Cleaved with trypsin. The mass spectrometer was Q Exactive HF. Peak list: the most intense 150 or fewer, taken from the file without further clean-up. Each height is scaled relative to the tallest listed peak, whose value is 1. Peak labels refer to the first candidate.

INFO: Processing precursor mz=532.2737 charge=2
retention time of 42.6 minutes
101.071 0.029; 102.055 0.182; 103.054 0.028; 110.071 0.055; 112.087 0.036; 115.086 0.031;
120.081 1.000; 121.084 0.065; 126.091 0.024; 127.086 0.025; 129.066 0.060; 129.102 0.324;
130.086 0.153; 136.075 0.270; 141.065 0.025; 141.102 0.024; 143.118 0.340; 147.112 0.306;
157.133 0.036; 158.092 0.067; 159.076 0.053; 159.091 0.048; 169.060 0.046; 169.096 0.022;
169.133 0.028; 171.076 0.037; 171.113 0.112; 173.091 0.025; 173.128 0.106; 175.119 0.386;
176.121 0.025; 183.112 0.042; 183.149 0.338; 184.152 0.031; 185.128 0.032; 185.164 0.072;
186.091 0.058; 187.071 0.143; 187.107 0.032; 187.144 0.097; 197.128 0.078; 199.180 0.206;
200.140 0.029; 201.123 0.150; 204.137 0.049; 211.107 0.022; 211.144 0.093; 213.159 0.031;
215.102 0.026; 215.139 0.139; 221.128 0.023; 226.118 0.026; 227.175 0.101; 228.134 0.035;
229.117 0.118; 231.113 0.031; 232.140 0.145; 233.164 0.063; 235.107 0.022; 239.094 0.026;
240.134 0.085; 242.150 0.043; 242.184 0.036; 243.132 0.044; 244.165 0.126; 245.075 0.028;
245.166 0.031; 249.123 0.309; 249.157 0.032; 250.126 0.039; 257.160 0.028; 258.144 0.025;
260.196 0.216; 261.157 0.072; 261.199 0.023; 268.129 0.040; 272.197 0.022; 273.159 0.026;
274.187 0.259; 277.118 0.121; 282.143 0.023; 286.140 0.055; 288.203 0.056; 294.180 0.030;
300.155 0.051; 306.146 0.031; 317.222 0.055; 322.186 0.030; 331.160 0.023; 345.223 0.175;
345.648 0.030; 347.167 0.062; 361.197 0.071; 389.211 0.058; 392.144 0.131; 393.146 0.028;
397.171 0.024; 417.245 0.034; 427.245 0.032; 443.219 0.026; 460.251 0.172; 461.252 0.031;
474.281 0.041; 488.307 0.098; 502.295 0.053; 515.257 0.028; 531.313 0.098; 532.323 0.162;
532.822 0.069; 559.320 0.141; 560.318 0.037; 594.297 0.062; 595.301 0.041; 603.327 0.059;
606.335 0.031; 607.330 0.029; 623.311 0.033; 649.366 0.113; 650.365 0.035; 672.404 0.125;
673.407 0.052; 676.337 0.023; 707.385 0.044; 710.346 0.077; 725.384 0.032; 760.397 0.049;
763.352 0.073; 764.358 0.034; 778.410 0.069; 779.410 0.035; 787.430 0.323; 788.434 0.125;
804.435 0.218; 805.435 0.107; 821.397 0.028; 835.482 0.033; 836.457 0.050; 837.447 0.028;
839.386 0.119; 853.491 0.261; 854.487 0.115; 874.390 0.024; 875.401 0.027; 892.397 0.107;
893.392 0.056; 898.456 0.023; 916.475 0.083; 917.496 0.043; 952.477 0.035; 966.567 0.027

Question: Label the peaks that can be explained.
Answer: 175.119 = y1+; 274.187 = y2+; 345.223 = y3+; 460.251 = y4+; 559.320 = y5+; 672.404 = y6+; 787.430 = y7+; 916.475 = y8+; 277.118 = b2+; 392.144 = b3+; 158.092 = y1-NH3+; 257.160 = y2-NH3+; 898.456 = y8-H2O+; 249.123 = a2+; 286.140 = internal VDA; 112.087 = imm(R-NH3); 120.081 = imm(F); 121.084 = imm(F) iso1; 176.121 = y1+ iso1; 250.126 = a2+ iso1; 393.146 = b3+ iso1; 461.252 = y4+ iso1; 560.318 = y5+ iso1; 673.407 = y6+ iso1; 788.434 = y7+ iso1

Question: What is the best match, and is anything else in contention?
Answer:
1. FQ[Deamidated]DLVDAVR, confident

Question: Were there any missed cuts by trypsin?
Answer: Missed sites: 0.

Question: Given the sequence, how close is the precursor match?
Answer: The m/z should be 532.2746 in theory, so the error is -1.6 ppm.

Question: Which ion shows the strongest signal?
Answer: The ion at m/z 120.081 is imm(F), corresponding to the immonium ion of phenylalanine.

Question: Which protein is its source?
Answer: Thrombospondin-1 (THBS1, P07996), residues 75 to 83.